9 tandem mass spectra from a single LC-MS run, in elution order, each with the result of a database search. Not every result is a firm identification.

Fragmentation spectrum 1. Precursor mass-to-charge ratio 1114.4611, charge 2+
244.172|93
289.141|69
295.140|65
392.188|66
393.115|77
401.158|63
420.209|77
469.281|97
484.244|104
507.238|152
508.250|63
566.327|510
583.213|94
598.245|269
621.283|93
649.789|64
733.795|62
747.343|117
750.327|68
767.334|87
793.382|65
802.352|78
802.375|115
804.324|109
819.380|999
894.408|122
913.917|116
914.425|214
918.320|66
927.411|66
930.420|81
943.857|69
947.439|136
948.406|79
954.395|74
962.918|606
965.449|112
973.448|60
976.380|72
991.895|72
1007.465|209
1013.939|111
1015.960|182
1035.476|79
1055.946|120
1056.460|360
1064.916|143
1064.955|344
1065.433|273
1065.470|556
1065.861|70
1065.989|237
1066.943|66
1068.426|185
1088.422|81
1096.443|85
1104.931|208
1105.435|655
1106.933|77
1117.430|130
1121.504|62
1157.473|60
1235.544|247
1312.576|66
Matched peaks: y4 at 420.209 | y5 at 507.238 | y6 at 621.283 | y8 at 819.380 | y9 at 947.439 | y11 at 1121.504 | y12 at 1235.544 | y18 2+ at 962.918 | y8-NH3 at 802.352 | y9-NH3 at 930.420 | y18-H3PO4 2+ at 913.917 | y18-NH3 2+ at 954.395 | b6-H3PO4 at 598.245 | prec-H3PO4 2+ at 1065.470 | internal PQS[Phospho] at 393.115 | y18-H3PO4 2+ iso1 at 914.425
Top hit: SDTPQS[Phospho]PSLNSSQPTNSADSK
How sure: moderate, 80%
Lower-ranked matches: SDTPQSPS[Phospho]LNSSQPTNSADSK, very weak, 5%
The site of the modification is ambiguous.

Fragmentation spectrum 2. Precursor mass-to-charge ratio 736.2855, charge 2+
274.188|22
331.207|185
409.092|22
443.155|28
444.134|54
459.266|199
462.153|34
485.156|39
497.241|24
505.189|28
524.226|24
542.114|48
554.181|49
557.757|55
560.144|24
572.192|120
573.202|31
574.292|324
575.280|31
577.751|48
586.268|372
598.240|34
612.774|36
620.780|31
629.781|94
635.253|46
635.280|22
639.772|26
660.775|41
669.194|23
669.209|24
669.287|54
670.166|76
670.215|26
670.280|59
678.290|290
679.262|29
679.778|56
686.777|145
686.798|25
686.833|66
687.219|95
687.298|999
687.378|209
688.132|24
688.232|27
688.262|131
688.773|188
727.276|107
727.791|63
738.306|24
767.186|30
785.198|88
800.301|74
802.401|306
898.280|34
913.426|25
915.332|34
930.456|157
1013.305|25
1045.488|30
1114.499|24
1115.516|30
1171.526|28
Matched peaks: y2 at 274.188 | y3 at 331.207 | y5 at 459.266 | y6 at 574.292 | y7 at 687.378 | y8 at 802.401 | y9 at 930.456 | y10 at 1045.488 | y12 2+ at 635.253 | b5 at 542.114 | b6 at 670.166 | b7 at 785.198 | b8 at 898.280 | b9 at 1013.305 | y9-NH3 at 913.426 | y11-H3PO4 at 1114.499 | y11-H3PO4 2+ at 557.757 | y11-NH3 2+ at 598.240 | y12-H3PO4 at 1171.526 | y12-H3PO4 2+ at 586.268 | y13-H3PO4 2+ at 629.781 | b5-H3PO4 at 444.134 | b6-H3PO4 at 572.192 | b7-H3PO4 at 687.219 | b7-H2O at 767.186 | b8-H3PO4 at 800.301 | b9-H3PO4 at 915.332 | prec-H3PO4 2+ at 687.298 | prec-H2O 2+ at 727.276
Top hit: DSGS[Phospho]DQDLDGAGVR
How sure: very strong, 99%

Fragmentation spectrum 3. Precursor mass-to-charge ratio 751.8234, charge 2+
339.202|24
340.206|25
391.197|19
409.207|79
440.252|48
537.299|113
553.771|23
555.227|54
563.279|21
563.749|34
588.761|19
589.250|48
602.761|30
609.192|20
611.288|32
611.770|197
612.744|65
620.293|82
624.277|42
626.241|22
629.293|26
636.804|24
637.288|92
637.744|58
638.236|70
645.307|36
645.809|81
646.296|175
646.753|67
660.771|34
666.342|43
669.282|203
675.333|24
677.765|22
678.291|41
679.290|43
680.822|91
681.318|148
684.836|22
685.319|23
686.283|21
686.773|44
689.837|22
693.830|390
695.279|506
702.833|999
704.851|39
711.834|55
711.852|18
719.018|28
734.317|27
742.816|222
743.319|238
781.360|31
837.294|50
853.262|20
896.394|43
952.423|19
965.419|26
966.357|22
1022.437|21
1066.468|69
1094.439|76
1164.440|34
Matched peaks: y3 at 409.207 | y4 at 537.299 | y5 at 666.342 | y6 at 781.360 | y7 at 896.394 | y9 at 1164.440 | y10 2+ at 646.753 | y11 2+ at 695.279 | b3 at 339.202 | b4 at 440.252 | b7 at 837.294 | b9 at 1094.439 | b10 2+ at 611.770 | b11 2+ at 669.282 | y3-H2O at 391.197 | y8-H3PO4 at 965.419 | y9-H3PO4 at 1066.468 | y10-H2O 2+ at 637.744 | y10-NH3 2+ at 638.236 | y11-H3PO4 2+ at 646.296 | y11-H2O 2+ at 686.283 | y11-NH3 2+ at 686.773 | b10-H2O 2+ at 602.761 | b11-H3PO4 2+ at 620.293 | b11-NH3 2+ at 660.771 | prec-H3PO4 2+ at 702.833 | prec-H2O 2+ at 742.816 | prec-NH3 2+ at 743.319 | internal PQTS[Phospho]D at 609.192
Top hit: LPQTS[Phospho]DDEKKDF
How sure: strong, 95%

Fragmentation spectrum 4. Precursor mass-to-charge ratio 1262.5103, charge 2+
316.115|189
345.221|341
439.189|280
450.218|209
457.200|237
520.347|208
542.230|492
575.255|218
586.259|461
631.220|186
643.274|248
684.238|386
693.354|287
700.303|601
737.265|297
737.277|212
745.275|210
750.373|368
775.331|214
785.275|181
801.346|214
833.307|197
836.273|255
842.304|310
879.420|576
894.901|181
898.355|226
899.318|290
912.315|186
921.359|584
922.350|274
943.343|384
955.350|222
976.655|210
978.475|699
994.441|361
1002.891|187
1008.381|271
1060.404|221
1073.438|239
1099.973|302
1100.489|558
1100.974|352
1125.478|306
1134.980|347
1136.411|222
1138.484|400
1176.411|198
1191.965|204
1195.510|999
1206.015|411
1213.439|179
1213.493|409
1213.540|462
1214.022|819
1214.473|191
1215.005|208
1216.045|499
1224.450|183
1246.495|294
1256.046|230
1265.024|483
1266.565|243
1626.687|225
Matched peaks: y3 at 345.221 | y7 at 693.354 | y8 at 750.373 | y9 at 879.420 | y10 at 994.441 | y12 at 1138.484 | y13 at 1195.510 | y14 at 1266.565 | y24 2+ at 1099.973 | b6 at 684.238 | b8 at 899.318 | b5-H3PO4 at 439.189 | b6-H3PO4 at 586.259 | b7-H3PO4 at 700.303 | b8-H3PO4 at 801.346 | prec-H3PO4 2+ at 1213.540
Top hit: SAS[Phospho]PNFNTSGGASAGGSDEGSSSSLGR
How sure: moderate, 75%
Lower-ranked matches: S[Phospho]ASPNFNTSGGASAGGSDEGSSSSLGR, very weak, 20%
The site of the modification is ambiguous.

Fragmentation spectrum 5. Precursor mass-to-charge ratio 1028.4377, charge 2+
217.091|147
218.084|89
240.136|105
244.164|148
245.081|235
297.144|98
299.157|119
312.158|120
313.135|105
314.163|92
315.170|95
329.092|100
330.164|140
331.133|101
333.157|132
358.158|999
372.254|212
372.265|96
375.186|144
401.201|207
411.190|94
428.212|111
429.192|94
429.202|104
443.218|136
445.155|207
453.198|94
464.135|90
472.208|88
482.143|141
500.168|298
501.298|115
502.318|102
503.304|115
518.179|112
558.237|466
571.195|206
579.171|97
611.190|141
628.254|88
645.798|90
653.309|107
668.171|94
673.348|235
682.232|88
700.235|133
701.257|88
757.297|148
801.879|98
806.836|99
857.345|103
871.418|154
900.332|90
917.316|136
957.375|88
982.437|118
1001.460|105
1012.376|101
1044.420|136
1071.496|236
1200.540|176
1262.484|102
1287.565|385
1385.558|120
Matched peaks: y2 at 244.164 | y3 at 372.265 | y4 at 501.298 | y6 at 673.348 | y12 at 1385.558 | b2 at 245.081 | b3 at 358.158 | b4 at 429.202 | b5 at 558.237 | y8-H3PO4 at 871.418 | y10-H3PO4 at 1071.496 | y11-H3PO4 at 1200.540 | y12-H3PO4 at 1287.565 | b4-H2O at 411.190 | b6-H2O at 653.309 | a3 at 330.164 | a4 at 401.201
Top hit: DELAELSEAES[Phospho]EGDEKPK
How sure: very strong, 99%

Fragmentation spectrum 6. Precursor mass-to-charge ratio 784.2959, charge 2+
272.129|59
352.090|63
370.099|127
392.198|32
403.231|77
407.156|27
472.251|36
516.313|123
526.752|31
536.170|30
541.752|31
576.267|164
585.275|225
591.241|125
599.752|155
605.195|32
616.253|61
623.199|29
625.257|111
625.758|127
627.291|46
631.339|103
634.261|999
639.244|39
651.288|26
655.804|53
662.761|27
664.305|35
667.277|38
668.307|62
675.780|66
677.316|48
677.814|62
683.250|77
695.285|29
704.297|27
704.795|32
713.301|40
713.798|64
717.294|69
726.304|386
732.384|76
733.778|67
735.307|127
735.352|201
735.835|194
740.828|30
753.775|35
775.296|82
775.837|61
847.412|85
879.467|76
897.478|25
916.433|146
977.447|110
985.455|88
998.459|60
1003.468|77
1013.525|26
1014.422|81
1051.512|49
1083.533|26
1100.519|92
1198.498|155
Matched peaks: y3 at 403.231 | y4 at 516.313 | y5 at 631.339 | y6 at 732.384 | y7 at 847.412 | y8 at 1014.422 | y10 at 1198.498 | y10 2+ at 599.752 | y11 2+ at 683.250 | y12 2+ at 733.778 | b3 at 370.099 | y8-H3PO4 at 916.433 | y9-H3PO4 at 1003.468 | y10-H3PO4 at 1100.519 | y10-NH3 2+ at 591.241 | y11-H3PO4 2+ at 634.261 | b3-H3PO4 at 272.129 | b3-H2O at 352.090 | b5-H2O at 536.170 | b6-H3PO4 at 623.199 | prec-H3PO4 2+ at 735.307 | prec-H2O 2+ at 775.296
Top hit: TTS[Phospho]PSS[Phospho]DTDLLDR
How sure: strong, 95%

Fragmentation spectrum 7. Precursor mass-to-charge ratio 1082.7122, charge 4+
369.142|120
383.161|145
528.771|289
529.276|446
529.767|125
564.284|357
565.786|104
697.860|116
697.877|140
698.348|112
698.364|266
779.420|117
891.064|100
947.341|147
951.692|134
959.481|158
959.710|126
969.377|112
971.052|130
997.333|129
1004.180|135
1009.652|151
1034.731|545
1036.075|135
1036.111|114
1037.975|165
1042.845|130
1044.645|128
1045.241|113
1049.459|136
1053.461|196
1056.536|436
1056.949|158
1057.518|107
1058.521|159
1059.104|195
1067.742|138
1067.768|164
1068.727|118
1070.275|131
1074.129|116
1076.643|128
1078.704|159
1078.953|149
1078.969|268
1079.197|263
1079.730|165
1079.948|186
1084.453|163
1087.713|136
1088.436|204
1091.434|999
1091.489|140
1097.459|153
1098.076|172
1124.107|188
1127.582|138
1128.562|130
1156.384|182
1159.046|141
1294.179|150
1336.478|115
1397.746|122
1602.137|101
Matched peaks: y8 at 959.481 | y9 at 1056.536 | y9 2+ at 528.771 | y10 at 1127.582 | y10 2+ at 564.284 | y13 2+ at 697.877 | b29 3+ at 1034.731 | b30 3+ at 1067.768 | b31 3+ at 1091.434
Top hit: VKLDDDS[Phospho]DDDEESKEGQESSSSAANTNPAVAPPC[Carbamidomethyl]VVVEEK
How sure: very weak, 20%
Lower-ranked matches: VKLDDDSDDDEESKEGQES[Phospho]SSSAANTNPAVAPPC[Carbamidomethyl]VVVEEK, very weak, 5%; VKLDDDSDDDEESKEGQESS[Phospho]SSAANTNPAVAPPC[Carbamidomethyl]VVVEEK, very weak, 5%; VKLDDDSDDDEESKEGQESSSS[Phospho]AANTNPAVAPPC[Carbamidomethyl]VVVEEK, very weak, 5%; other, moderate, 65%
The site of the modification is ambiguous.

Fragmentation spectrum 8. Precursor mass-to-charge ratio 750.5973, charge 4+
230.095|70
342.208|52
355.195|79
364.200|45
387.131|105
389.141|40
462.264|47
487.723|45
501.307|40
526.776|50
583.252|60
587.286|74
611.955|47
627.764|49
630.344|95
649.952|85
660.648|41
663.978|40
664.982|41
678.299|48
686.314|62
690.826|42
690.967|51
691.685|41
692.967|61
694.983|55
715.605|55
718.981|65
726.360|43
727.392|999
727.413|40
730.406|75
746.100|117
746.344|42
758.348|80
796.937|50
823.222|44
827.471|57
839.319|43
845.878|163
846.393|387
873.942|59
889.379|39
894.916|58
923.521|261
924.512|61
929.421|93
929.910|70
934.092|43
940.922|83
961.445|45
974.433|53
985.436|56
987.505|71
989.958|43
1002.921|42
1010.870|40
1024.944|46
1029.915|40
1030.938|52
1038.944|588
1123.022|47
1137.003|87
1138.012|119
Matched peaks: y4 at 501.307 | y5 at 630.344 | y6 at 727.392 | y6 2+ at 364.200 | y8 at 923.521 | y8 2+ at 462.264 | y9 2+ at 526.776 | y24 3+ at 934.092 | b11 2+ at 627.764 | b15 2+ at 845.878 | b17 2+ at 974.433 | b17 3+ at 649.952 | b18 2+ at 1038.944 | b18 3+ at 692.967 | b20 2+ at 1137.003 | b20 3+ at 758.348 | y6-H2O 2+ at 355.195 | b9-H3PO4 at 929.421 | b13-H3PO4 2+ at 690.826 | b18-H3PO4 2+ at 989.958 | prec-H2O 4+ at 746.100 | prec-NH3 4+ at 746.344 | internal PC[Carbamidomethyl]E at 387.131 | internal PC[Carbamidomethyl]EPV at 583.252
Top hit: AKDTS[Phospho]SEEVNLSHIVPC[Carbamidomethyl]EPVPEEKPK
How sure: very weak, 35%
Lower-ranked matches: AKDTSS[Phospho]EEVNLSHIVPC[Carbamidomethyl]EPVPEEKPK, very weak, 30%; AKDT[Phospho]SSEEVNLSHIVPC[Carbamidomethyl]EPVPEEKPK, very weak, 20%; other, very weak, 15%
The site of the modification is ambiguous.

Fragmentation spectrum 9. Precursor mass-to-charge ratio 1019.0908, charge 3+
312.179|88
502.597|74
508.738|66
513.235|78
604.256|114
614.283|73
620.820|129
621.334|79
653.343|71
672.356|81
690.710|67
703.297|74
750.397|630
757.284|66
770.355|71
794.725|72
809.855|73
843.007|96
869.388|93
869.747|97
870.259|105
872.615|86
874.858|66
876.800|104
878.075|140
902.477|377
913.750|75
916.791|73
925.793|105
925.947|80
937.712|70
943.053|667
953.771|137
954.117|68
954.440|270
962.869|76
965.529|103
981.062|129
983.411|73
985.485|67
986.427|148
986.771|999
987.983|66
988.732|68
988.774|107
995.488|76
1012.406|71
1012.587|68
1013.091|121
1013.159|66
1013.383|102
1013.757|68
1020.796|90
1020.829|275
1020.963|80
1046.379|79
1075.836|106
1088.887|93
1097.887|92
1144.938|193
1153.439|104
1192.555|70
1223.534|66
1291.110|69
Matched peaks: y2 at 312.179 | y5 at 653.343 | y6 at 750.397 | y23 3+ at 943.053 | b5 at 604.256 | b19 2+ at 1153.439 | b19-NH3 2+ at 1144.938 | prec-H3PO4 3+ at 986.427 | prec-H2O 3+ at 1013.091
Top hit: LDPYDSSEDDKEY[Phospho]VGFAT[Phospho]LPNQVHR
How sure: very weak, 15%
Lower-ranked matches: LDPYDS[Phospho]SEDDKEY[Phospho]VGFATLPNQVHR, very weak, 15%; LDPYDSS[Phospho]EDDKEY[Phospho]VGFATLPNQVHR, very weak, 10%; LDPYDS[Phospho]S[Phospho]EDDKEYVGFATLPNQVHR, very weak, 10%; other, weak, 50%
The site of the modification is ambiguous.

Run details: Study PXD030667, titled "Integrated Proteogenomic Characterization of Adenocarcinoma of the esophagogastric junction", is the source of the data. In terms of species, the sample is from Homo sapiens. Proteogenomic study of adenocarcinoma of the esophagogastric junction (AEG), profiling the proteome and phosphoproteome of tumor tissues and paired normal adjacent tissues from 103 untreated patients. Tumor versus normal differences and proteomic subtypes of tumors were examined. Tissue ground in liquid nitrogen, Triton X-100 lysis, TCA precipitation, trypsin digestion; IMAC phosphopeptide enrichment for phosphoproteome; nanoElute nanoLC on 25 cm C18 column, timsTOF Pro in PASEF mode. Protease used: trypsin.